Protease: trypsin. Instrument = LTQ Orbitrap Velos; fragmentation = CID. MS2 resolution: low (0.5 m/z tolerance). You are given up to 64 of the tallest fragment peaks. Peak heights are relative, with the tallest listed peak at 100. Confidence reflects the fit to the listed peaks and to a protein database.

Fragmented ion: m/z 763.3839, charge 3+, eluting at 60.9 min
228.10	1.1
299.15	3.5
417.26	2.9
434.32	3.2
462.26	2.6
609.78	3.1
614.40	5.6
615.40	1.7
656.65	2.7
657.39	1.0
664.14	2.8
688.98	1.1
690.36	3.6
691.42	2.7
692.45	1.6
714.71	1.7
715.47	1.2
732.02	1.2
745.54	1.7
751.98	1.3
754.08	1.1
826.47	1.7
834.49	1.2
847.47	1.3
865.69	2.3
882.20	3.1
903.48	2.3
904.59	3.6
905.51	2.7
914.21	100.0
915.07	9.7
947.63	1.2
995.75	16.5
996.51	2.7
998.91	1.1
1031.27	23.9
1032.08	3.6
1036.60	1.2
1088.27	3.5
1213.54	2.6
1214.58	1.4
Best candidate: INAYPSVDLVM[+15.9949]DKPN[+0.9840]GPVWR [0.90]
PTMs: oxidation on M11 and deamidation on N15; Chemical formula: C103H158N26O31S; Theoretical neutral mass: 2287.1307 Da; Error: -0.4 ppm; Matched intensity: 72%
Labelled peaks: 299.15 (b(3)), 434.32 (a(4)), 462.26 (b(4)), 609.78 (y(16) 3+), 614.40 (y(5)), 615.40 (y(5) isotope), 664.14 (y(17) 3+), 865.69 (y(15) 2+), 914.21 (y(16) 2+), 995.75 (y(17) 2+), 1031.27 (y(18) 2+), 1088.27 (y(19) 2+)